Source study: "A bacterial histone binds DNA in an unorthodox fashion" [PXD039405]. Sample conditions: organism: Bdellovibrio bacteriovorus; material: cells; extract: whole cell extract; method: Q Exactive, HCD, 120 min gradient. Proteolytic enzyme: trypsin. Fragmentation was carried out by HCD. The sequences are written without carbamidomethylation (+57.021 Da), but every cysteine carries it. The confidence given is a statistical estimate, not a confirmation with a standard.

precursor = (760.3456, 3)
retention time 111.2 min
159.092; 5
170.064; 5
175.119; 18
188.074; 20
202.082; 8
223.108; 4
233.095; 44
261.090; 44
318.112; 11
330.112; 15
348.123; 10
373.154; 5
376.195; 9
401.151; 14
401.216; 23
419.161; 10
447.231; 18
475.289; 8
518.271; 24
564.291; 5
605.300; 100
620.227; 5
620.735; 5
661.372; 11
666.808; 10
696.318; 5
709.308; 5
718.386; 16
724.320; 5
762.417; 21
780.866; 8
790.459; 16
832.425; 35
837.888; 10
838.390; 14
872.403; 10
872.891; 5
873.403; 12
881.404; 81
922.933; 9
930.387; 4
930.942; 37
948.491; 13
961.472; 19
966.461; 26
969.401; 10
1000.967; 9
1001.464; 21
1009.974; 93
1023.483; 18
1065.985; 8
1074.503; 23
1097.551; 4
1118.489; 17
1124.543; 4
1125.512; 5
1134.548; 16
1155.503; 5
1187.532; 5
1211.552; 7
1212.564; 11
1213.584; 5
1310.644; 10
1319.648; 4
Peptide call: MESAVSNLDVSYENLSAANSR with a sodium ion in place of a proton (+21.982 Da); the site is not settled (90%)
Neutral mass: 2278.015 Da
What each peak is: y1 = 175.119, int. SN = 202.082, a2 = 233.095, b2 = 261.090, b3-H2O = 330.112, b3 = 348.123, y3 = 376.195, b4-H2O = 401.151, b4 = 419.161, y4 = 447.231, y5 = 518.271, y6 = 605.300, y7 = 718.386, y13^2+ = 724.320, y14^2+ = 780.866, y8 = 832.425, y15^2+ = 837.888, y15^2+ iso1 = 838.390, y16-H2O^2+ = 872.403, y16-NH3^2+ = 872.891, y16^2+ = 881.404, y17^2+ = 930.942, y9 = 961.472, y18^2+ = 966.461, b9 = 969.401, y19-H2O^2+ = 1000.967, y19-NH3^2+ = 1001.464, y19^2+ = 1009.974, y20-NH3^2+ = 1065.985, y20^2+ = 1074.503, y10 = 1124.543, b11 = 1155.503, y11 = 1211.552, y12 = 1310.644